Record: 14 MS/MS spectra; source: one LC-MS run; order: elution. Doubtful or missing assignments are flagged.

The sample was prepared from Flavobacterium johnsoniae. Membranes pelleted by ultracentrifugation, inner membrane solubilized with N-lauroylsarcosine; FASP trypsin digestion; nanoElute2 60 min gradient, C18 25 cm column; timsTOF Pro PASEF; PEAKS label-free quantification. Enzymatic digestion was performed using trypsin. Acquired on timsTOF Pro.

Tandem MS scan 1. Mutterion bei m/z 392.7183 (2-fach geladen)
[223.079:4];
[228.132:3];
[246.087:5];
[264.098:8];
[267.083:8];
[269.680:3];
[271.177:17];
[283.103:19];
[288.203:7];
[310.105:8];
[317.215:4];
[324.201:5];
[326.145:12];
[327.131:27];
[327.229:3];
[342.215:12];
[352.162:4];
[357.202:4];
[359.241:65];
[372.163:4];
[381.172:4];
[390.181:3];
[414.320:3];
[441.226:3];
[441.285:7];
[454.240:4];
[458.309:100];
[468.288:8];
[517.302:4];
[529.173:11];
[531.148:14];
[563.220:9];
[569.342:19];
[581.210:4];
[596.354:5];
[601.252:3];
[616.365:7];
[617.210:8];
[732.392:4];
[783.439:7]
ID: TNQ[Ammonia-loss]VALR
Estimated confidence: tentative
Close rivals: TN[Ammonia-loss]QVALR (speculative)
Positional isomers that this scan does not fully resolve.
Ion assignments for the first candidate: 271.177 [y2-17]; 288.203 [y2]; 310.105 [b3-17]; 327.131 [b3]; 342.215 [y3-17]; 359.241 [y3]; 441.285 [y4-17]; 458.309 [y4]; 569.342 [y5]

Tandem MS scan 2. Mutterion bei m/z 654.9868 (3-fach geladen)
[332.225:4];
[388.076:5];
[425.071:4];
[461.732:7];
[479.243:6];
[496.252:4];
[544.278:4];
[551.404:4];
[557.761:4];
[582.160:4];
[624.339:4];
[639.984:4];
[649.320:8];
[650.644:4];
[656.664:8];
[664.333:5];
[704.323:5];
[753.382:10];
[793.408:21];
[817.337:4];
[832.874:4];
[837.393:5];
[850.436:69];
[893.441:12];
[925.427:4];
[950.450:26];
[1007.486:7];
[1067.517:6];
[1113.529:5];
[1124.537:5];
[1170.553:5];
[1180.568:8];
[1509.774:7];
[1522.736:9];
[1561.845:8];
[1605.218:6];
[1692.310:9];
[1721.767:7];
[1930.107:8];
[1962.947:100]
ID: IKDYSTQNYPEYEK[Carbamidomethyl]K
Estimated confidence: tentative
Close rivals: IK[Carbamidomethyl]DYSTQNYPEYEKK (speculative)
Positional isomers that this scan does not fully resolve.
Ion assignments for the first candidate: 332.225 [y2]; 624.339 [y4]; 649.320 [precursor-17^3+]; 704.323 [int. PEYEK[Carbamidomethyl]]; 753.382 [y5]; 850.436 [y6]; 925.427 [y14^2+]; 950.450 [b8]; 1113.529 [b9]; 1721.767 [y13]; 1962.947 [precursor]

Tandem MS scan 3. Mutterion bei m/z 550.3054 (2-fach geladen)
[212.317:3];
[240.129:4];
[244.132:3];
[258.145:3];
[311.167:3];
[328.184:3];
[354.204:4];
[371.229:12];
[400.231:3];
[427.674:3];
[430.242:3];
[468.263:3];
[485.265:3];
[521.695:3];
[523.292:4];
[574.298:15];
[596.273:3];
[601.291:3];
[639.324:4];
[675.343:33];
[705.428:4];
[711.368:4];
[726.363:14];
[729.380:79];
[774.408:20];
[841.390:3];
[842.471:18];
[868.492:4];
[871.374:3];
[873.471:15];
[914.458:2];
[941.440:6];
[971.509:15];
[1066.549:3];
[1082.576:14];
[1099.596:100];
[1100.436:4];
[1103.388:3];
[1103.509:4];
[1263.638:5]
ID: KEIPEELGGK
Estimated confidence: good
Modifications: none | Mass error: +3.8 ppm | Backbone bonds with an ion: 4 of 9 | From protein: TonB-linked outer membrane protein, SusC/RagA family (SAMN05444388_10228, A0A1M5IBV6) | Protein's organism: Flavobacterium johnsoniae | Peptide ends: one end was not made by the enzyme
Ion assignments: 244.132 [y3-17]; 258.145 [b2]; 354.204 [b3-17]; 371.229 [b3]; 485.265 [y5-18]; 711.368 [y7-18]; 726.363 [b6]; 729.380 [y7]; 842.471 [y8]; 971.509 [y9]; 1099.596 [precursor]

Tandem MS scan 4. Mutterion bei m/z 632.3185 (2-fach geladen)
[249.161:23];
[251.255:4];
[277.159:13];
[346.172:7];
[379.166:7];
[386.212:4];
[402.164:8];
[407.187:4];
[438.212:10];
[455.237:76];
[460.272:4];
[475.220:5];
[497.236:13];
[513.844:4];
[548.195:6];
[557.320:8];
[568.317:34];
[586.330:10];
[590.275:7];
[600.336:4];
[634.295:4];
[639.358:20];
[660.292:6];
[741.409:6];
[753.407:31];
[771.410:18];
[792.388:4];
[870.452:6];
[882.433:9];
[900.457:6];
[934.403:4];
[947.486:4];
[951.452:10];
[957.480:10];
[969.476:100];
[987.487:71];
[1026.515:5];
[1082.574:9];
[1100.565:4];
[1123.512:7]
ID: YISENALST[Dehydrated]QR
Estimated confidence: fair
Close rivals: YISENALS[Dehydrated]TQR (speculative)
Positional isomers that this scan does not fully resolve.
From protein: TonB-linked outer membrane protein, SusC/RagA family (SAMN05444388_10228, A0A1M5IBV6) | Protein's organism: Flavobacterium johnsoniae
Ion assignments for the first candidate: 249.161 [a2]; 277.159 [b2]; 346.172 [b3-18]; 386.212 [y3]; 402.164 [int. SENA]; 455.237 [y4-18]; 475.220 [b4-18]; 568.317 [y5-18]; 586.330 [y5]; 639.358 [y6-18]; 660.292 [b6-18]; 753.407 [y7-18]; 771.410 [y7]; 882.433 [y8-18]; 900.457 [y8]; 969.476 [y9-18]; 987.487 [y9]; 1082.574 [y10-18]; 1100.565 [y10]

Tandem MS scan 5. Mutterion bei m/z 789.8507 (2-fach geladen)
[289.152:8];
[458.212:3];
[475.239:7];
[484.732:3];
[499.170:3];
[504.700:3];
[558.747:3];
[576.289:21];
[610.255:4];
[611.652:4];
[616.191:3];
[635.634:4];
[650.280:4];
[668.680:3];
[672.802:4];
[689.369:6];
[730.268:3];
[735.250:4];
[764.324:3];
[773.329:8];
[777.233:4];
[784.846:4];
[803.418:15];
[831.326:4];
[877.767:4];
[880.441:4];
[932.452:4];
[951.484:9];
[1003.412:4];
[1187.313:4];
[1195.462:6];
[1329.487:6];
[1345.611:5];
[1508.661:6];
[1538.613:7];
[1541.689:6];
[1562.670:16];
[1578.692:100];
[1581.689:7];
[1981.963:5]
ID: AYNN[Ammonia-loss]SGGENITWNR
Estimated confidence: speculative
Close rivals: AYN[Ammonia-loss]NSGGENITWNR (speculative)
Positional isomers that this scan does not fully resolve.
Ion assignments for the first candidate: 458.212 [y3-17]; 475.239 [y3]; 558.747 [y10-17^2+]; 576.289 [y4]; 672.802 [y12^2+]; 689.369 [y5]; 803.418 [y6]; 932.452 [y7]; 1003.412 [b10]; 1578.692 [precursor]

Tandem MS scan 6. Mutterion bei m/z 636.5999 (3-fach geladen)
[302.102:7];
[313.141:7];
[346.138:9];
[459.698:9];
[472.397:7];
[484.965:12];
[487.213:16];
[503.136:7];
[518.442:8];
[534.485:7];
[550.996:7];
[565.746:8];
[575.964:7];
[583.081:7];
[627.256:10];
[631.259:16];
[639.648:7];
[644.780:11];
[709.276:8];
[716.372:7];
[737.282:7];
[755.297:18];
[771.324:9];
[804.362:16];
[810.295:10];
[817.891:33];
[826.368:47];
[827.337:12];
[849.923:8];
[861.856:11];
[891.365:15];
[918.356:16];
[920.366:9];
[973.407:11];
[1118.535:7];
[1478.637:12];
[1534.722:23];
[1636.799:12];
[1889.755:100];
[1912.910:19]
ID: QGDEGREYFGNGYN[Ammonia-loss]YR
Estimated confidence: speculative
Close rivals: QGDEGREYFGN[Ammonia-loss]GYNYR (speculative)
Positional isomers that this scan does not fully resolve.
Ion assignments for the first candidate: 313.141 [b6-18^2+]; 487.213 [y8^2+]; 627.256 [b11^2+]; 755.297 [b7-17]; 804.362 [y13^2+]; 861.856 [y14^2+]; 918.356 [b8-17]; 973.407 [y8]; 1478.637 [y12]

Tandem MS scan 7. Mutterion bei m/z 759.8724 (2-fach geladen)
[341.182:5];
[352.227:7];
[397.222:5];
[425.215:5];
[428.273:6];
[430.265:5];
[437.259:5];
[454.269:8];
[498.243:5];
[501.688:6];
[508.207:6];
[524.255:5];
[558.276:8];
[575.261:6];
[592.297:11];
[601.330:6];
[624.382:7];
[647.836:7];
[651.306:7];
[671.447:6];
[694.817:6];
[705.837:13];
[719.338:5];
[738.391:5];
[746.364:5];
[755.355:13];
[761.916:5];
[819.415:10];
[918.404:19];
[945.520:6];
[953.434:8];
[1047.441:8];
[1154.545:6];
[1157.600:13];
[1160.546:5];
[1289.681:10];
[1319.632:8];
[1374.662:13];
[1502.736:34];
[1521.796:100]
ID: LSGTLEYYNTQ[Deamidated]TK
Estimated confidence: tentative
Close rivals: LSGTLEYYN[Deamidated]TQTK (speculative)
Positional isomers that this scan does not fully resolve.
From protein: TonB-linked outer membrane protein, SusC/RagA family (SAMN05444388_11739, A0A1M5VFT2) | Protein's organism: Flavobacterium johnsoniae
Ion assignments for the first candidate: 341.182 [b4-18]; 454.269 [b5-18]; 508.207 [int. YNTQ[Deamidated]]; 575.261 [y5-17]; 592.297 [y5]; 601.330 [b6]; 651.306 [y11-17^2+]; 694.817 [y12-17^2+]; 746.364 [b7-18]; 755.355 [y6]; 918.404 [y7]; 1160.546 [y9]

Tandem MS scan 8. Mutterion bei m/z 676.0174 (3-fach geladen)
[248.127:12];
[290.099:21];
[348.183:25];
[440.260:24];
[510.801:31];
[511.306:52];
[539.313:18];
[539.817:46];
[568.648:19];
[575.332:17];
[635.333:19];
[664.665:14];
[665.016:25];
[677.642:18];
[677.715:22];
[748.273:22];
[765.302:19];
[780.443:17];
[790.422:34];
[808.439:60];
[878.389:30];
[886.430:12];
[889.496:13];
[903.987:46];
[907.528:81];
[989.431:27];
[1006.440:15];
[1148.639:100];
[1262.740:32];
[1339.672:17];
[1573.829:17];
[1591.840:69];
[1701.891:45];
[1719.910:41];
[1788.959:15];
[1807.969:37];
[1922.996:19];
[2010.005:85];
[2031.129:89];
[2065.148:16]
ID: RSNHVTIVLGAINN[Deamidated]TQSNS
Estimated confidence: tentative
Close rivals: RSNHVTIVLGAIN[Deamidated]NTQSNS (speculative); RSNHVTIVLGAINNTQ[Deamidated]SNS (speculative)
Positional isomers that this scan does not fully resolve.
From protein: Large ribosomal subunit protein uL22 (rplV, A5FMZ5) | Protein's organism: Flavobacterium johnsoniae
Ion assignments for the first candidate: 248.127 [b4^2+]; 290.099 [y3-17]; 348.183 [b6^2+]; 510.801 [b9^2+]; 539.313 [b10^2+]; 748.273 [y7-17]; 765.302 [y7]; 780.443 [a7]; 790.422 [b7-18]; 808.439 [b7]; 878.389 [y8]; 889.496 [b8-18]; 903.987 [b17^2+]; 907.528 [b8]; 989.431 [y10-17]; 1006.440 [y10]; 1148.639 [b11]; 1573.829 [b15-18]; 1591.840 [b15]; 1701.891 [b16-18]; 1719.910 [b16]; 1788.959 [b17-18]

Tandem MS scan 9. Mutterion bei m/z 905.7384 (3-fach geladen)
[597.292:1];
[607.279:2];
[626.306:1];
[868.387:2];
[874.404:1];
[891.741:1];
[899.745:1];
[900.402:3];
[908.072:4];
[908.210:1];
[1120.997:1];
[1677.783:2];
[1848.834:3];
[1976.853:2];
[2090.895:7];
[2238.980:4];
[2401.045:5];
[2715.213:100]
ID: LGGSYFNQTASTEFPTVGGH[Carbamidomethyl]DAMDR
Estimated confidence: speculative
Ion assignments: 607.279 [b6-18]; 874.404 [y16^2+]; 899.745 [precursor-18^3+]; 1848.834 [y17]; 1976.853 [y18]; 2090.895 [y19]; 2401.045 [y21]; 2715.213 [precursor]

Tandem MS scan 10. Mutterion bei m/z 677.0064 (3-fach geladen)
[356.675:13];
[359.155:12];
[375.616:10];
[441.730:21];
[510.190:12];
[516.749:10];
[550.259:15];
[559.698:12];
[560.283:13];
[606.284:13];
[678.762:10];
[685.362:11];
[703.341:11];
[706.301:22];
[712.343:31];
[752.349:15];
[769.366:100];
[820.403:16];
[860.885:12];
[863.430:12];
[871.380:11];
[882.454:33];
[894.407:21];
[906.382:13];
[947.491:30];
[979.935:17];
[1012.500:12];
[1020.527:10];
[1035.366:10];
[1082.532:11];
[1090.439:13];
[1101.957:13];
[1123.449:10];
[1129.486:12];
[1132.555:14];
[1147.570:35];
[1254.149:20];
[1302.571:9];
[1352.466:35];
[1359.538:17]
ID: LKPETSYQAEIGNEFFR
Estimated confidence: good
Modifications: none | Mass error: +1.0 ppm | Backbone bonds with an ion: 5 of 16 | Peptide ends: one end was not made by the enzyme
Ion assignments: 356.675 [y5^2+]; 441.730 [y7^2+]; 712.343 [y5]; 752.349 [y6-17]; 769.366 [y6]; 882.454 [y7]; 894.407 [y15^2+]; 947.491 [b8]; 1082.532 [y9]; 1147.570 [b10]

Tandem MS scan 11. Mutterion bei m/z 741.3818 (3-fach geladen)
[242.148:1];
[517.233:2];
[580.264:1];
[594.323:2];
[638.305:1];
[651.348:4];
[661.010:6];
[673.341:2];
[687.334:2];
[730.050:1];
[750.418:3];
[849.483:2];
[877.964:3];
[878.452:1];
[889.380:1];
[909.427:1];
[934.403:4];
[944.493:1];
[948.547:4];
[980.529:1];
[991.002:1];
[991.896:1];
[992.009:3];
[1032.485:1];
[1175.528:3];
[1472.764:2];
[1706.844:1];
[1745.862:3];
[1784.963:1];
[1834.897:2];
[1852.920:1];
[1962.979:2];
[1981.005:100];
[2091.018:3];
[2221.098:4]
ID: LQPESQNLNEVVVVGYGVQK, carrying a sodium ion in place of a proton (+21.982 Da) at an undetermined site
Estimated confidence: tentative
Ion assignments: 242.148 [b2]; 594.323 [y5]; 651.348 [y6]; 750.418 [y7]; 849.483 [y8]; 877.964 [y16^2+]; 948.547 [y9]; 991.002 [y18^2+]; 1175.528 [b10]; 1962.979 [y18-18]; 1981.005 [y18]; 2091.018 [y19-18]

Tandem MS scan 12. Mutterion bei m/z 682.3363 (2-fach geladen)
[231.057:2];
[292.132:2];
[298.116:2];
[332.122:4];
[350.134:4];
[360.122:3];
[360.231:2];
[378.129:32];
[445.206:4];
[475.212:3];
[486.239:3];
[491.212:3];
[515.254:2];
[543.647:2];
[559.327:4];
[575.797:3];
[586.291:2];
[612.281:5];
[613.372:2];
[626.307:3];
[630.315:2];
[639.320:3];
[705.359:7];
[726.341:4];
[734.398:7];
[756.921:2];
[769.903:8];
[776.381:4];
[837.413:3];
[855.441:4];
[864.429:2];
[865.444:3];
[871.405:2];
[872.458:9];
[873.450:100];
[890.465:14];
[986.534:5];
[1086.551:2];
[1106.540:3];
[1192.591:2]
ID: DDFLPAN[Ammonia-loss]TFVNK
Estimated confidence: speculative
Close rivals: DDFLPANTFVN[Ammonia-loss]K (speculative)
Positional isomers that this scan does not fully resolve.
Ion assignments for the first candidate: 231.057 [b2]; 350.134 [a3]; 360.122 [b3-18]; 360.231 [y3]; 378.129 [b3]; 445.206 [int. N[Ammonia-loss]TFV]; 491.212 [b4]; 705.359 [y6]; 776.381 [y7]; 855.441 [y8-18]; 873.450 [y8]; 986.534 [y9]

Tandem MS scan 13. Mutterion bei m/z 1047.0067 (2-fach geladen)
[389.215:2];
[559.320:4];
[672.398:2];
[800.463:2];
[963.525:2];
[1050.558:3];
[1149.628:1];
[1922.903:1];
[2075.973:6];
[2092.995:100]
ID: LGDN[Ammonia-loss]NGFGGEVSYQLGLNQK
Estimated confidence: speculative
Close rivals: LGDNN[Ammonia-loss]GFGGEVSYQLGLNQK (speculative)
Positional isomers that this scan does not fully resolve.
Ion assignments for the first candidate: 389.215 [y3]; 559.320 [y5]; 672.398 [y6]; 800.463 [y7]; 963.525 [y8]; 1050.558 [y9]; 1149.628 [y10]; 1922.903 [y18]; 2092.995 [precursor]

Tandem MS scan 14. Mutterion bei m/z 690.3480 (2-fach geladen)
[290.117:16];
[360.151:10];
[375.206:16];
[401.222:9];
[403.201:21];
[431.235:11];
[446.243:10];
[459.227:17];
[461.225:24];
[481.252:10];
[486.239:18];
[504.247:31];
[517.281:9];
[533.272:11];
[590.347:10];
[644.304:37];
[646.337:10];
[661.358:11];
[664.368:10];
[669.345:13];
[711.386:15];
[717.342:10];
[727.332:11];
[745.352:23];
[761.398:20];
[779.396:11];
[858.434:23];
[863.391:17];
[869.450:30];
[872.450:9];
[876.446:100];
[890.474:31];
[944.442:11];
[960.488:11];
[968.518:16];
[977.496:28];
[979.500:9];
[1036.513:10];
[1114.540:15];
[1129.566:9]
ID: ASMITPDFVGQTI
Estimated confidence: firm
Modifications: none | Mass error: +0.9 ppm | Backbone bonds with an ion: 6 of 12 | From protein: Small ribosomal subunit protein uS19 (rpsS, A5FMZ6) | Protein's organism: Flavobacterium johnsoniae | Peptide ends: one end was not made by the enzyme
Ion assignments: 290.117 [b3]; 375.206 [a4]; 403.201 [b4]; 459.227 [int. PDFV]; 486.239 [b5-18]; 504.247 [b5]; 644.304 [int. PDFVGQ]; 664.368 [y6]; 779.396 [y7]; 858.434 [y8-18]; 863.391 [b8]; 876.446 [y8]; 944.442 [b9-18]; 977.496 [y9]